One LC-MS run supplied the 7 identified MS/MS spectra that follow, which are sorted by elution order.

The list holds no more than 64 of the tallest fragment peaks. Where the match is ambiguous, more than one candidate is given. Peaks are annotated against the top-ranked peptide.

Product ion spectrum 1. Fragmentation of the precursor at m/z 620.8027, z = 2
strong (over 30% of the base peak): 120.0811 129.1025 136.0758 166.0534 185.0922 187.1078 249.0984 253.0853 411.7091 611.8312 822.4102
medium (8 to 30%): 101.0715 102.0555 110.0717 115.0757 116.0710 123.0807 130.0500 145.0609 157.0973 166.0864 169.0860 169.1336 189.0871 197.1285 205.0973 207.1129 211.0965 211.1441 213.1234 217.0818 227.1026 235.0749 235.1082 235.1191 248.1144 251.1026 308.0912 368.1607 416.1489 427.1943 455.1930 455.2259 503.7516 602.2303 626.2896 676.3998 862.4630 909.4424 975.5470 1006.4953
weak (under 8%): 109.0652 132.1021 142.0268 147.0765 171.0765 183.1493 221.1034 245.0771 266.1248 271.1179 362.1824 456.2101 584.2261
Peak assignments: 427.19 is y4 | 626.29 is y6 +AQ | 822.41 is y8 +PV | 411.71 is y8 2+ | 909.44 is y9 +S | 455.23 is y9 2+ | 1006.50 is y10 +P | 503.75 is y10 2+ | 235.11 is b2 +FS | 207.11 is a2 | 101.07 is imm. Q | 110.07 is imm. H | 120.08 is imm. F
Match: FSPSPVAQPHSS
Estimated confidence: 90%
Intensity explained: 26%
Protein: Phosphatidylinositol-binding clathrin assembly protein (Picalm, Q7M6Y3)
Order taken from the database: F1-S2, P5-V6, A7-Q8, P9-S12

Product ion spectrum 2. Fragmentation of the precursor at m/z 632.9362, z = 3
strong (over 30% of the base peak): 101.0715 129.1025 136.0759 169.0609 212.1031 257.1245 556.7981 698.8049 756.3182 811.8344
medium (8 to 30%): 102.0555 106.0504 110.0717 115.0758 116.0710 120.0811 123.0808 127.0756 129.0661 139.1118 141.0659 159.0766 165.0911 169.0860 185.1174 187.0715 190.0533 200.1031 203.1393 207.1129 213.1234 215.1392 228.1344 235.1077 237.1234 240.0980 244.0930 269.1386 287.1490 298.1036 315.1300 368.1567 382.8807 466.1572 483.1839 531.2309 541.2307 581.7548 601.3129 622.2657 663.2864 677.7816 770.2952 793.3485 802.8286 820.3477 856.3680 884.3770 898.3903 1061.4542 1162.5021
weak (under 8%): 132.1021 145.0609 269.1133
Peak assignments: 106.05 is y1 +S | 269.11 is y2 +Y | 770.30 is y6 | 898.39 is y7 +K | 1061.45 is y8 +Y | 531.23 is y8 2+ | 1162.50 is y9 +T | 581.75 is y9 2+ | 663.29 is y10 2+ +Y | 698.80 is y11 2+ +A | 756.32 is y12 2+ +D | 820.35 is y13 2+ +Q | 884.38 is y15 2+ +GA | 187.07 is b2 +EG | 811.83 is y13-NH3 2+ | 169.06 is b2-H2O | 240.10 is b3-H2O | 368.16 is b4-H2O | 483.18 is b5-H2O | 102.06 is a1 | 159.08 is a2 | 129.07 is int. GA | 200.10 is int. AQ | 207.11 is int. AY-CO | 235.11 is int. AY | 244.09 is int. QD | 257.12 is int. GAQ | 315.13 is int. AQD | 101.07 is imm. Q | 136.08 is imm. Y
Match: EGAQDAYTYKDRDDYS
Estimated confidence: 99%
Intensity explained: 62%
Protein: Vesicular glutamate transporter 2 (Slc17a6, Q8BLE7)
Order taken from the database: D11-D14

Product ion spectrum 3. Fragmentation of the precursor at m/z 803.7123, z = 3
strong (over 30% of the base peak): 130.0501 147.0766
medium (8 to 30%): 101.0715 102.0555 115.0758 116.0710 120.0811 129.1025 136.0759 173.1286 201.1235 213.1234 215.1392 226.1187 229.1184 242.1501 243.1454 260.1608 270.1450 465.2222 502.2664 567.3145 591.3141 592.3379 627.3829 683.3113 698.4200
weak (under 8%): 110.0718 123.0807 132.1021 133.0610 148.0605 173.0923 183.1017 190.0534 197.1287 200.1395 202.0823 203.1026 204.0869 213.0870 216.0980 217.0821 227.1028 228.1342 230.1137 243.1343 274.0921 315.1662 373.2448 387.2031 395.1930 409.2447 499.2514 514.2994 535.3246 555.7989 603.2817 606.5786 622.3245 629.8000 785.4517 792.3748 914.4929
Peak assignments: 147.08 is y1 +Q | 260.16 is y2 +I | 201.12 is b2 +SI | 315.17 is b3 +N | 514.30 is b5 +KA | 627.38 is b6 +L | 698.42 is b7 +A | 785.45 is b8 +S | 914.49 is b9 +E | 130.05 is y1-NH3 | 242.15 is y2-H2O | 243.13 is y2-NH3 | 173.13 is a2 | 101.07 is imm. Q | 102.06 is imm. E
Match: SINKALASETNGTDSNGSNSSNIQ
Estimated confidence: 90%
Intensity explained: 42%
Protein: Protein phosphatase 3 catalytic subunit alpha (Ppp3ca, P63328)
Order taken from the database: S1-I2, K4-A5, T10-N22

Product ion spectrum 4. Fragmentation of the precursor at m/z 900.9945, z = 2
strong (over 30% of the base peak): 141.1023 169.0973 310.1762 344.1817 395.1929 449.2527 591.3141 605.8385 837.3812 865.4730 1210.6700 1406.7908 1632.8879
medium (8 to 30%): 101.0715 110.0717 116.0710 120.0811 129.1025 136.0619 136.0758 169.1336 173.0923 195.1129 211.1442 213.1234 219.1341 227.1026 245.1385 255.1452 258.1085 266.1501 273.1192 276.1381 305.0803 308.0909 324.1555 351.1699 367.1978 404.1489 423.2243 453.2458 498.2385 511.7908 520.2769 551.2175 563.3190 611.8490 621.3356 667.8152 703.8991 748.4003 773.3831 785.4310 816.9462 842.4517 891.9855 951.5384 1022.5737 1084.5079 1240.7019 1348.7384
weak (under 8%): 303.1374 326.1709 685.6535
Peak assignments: 255.15 is y2 +HV | 453.25 is y4 +PT | 621.34 is y6 +PA | 1210.67 is y12 | 605.84 is y12 2+ | 1406.79 is y14 +PV | 703.90 is y14 2+ | 1632.89 is y16 +PE | 816.95 is y16 2+ | 865.47 is y17 2+ +P | 169.10 is b2 +AP | 266.15 is b3 +P | 395.19 is b4 +E | 591.31 is b6 +PV | 1348.74 is b14 | 842.45 is b17 2+ +PTH | 141.10 is a2 | 367.20 is a4 | 563.32 is a6 | 891.99 is precursor-H2O 2+ | 195.11 is int. PP | 227.10 is int. PE | 324.16 is int. PPE | 326.17 is int. EPV | 423.22 is int. PEPV | 520.28 is int. PPEPV | 110.07 is imm. H
Match: APPEPVPPPRAAPAPTHV
Estimated confidence: 99%
Intensity explained: 54%
Protein: Neurosecretory protein VGF (Vgf, Q0VGU4)
Order taken from the database: P5-V6, P7-A12, P13-A14, P15-T16

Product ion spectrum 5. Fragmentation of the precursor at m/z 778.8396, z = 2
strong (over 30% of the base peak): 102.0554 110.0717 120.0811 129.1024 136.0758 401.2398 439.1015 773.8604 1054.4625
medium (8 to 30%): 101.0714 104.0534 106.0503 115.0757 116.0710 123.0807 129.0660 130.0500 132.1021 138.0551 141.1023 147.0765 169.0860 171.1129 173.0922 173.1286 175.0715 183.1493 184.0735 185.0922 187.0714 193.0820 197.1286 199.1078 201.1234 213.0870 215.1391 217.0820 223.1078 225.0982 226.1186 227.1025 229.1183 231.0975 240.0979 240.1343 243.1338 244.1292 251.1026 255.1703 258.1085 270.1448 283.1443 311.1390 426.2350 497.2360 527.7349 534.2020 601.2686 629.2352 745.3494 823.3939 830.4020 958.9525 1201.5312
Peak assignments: 106.05 is y1 +S | 193.08 is y2 +S | 629.24 is b6 | 1054.46 is b10 | 527.73 is b10 2+ | 1201.53 is b11 +F | 601.27 is b11 2+ | 175.07 is y2-H2O | 426.24 is int. PSLQ | 101.07 is imm. Q | 104.05 is imm. M | 110.07 is imm. H | 120.08 is imm. F | 136.08 is imm. Y
Match: AM[Oxidation]DASHPSLQFYSS
Estimated confidence: 90%
Intensity explained: 32%
Protein: Procathepsin L (Ctsl, P06797)
Order taken from the database: A1-H6, P7-Q10

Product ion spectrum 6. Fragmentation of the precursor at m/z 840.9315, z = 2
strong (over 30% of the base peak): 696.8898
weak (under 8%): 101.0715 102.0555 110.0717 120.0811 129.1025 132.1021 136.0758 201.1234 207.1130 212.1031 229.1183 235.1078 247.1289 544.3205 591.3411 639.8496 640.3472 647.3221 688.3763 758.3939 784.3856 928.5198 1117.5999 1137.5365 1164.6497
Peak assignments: 132.10 is y1 +L | 544.32 is y4 +RQQ | 928.52 is y8 | 591.34 is y10 2+ +PR | 696.89 is y12 2+ +PN | 1137.54 is b10 | 647.32 is b11 2+ +R | 1164.65 is y10-NH3 | 639.85 is y11-NH3 2+ | 688.38 is y12-NH3 2+ | 212.10 is int. PN | 101.07 is imm. Q | 102.06 is imm. E
Match: [Acetyl]-MDPNPRAALERQQL
Estimated confidence: 90%
Intensity explained: 80%
Protein: Dysbindin domain-containing protein 2 (Dbndd2, Q9CRD4)
Order taken from the database: M1-D2, P3-N4, P5-R6, A7-E10

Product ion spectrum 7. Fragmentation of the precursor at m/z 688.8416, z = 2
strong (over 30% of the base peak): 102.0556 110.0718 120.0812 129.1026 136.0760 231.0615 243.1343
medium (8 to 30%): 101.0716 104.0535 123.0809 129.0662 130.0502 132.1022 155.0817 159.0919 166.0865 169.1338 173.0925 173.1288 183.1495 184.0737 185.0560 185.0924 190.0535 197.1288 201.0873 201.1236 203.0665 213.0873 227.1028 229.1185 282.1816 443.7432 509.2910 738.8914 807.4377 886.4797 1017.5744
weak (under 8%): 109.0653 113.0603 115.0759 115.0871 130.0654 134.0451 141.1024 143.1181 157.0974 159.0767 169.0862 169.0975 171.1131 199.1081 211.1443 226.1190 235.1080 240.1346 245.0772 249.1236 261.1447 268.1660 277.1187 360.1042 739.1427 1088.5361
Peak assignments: 132.10 is y1 +L | 261.14 is y2 +E | 807.44 is y7 | 1017.57 is y9 +PL | 509.29 is y9 2+ | 231.06 is b2 +DD | 360.10 is b3 +E | 243.13 is y2-H2O | 203.07 is a2 | 268.17 is int. PLG | 102.06 is imm. E | 120.08 is imm. F
Match: DDEPLGRVSFEL
Estimated confidence: 90%
Intensity explained: 34%
Protein: Peptidyl-prolyl cis-trans isomerase A (Ppia, P17742)
Order taken from the database: P4-L5, G6-F10

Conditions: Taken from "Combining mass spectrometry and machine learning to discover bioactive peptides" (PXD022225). The material is from Mus musculus. Sample details: material: brain; strain: C57BL/KS; genotype: Lepr db/+; health: lean control; time: age 15 weeks. The peptides under study were measured in the absence of a protease digestion step. Tandem mass spectra were obtained by HCD.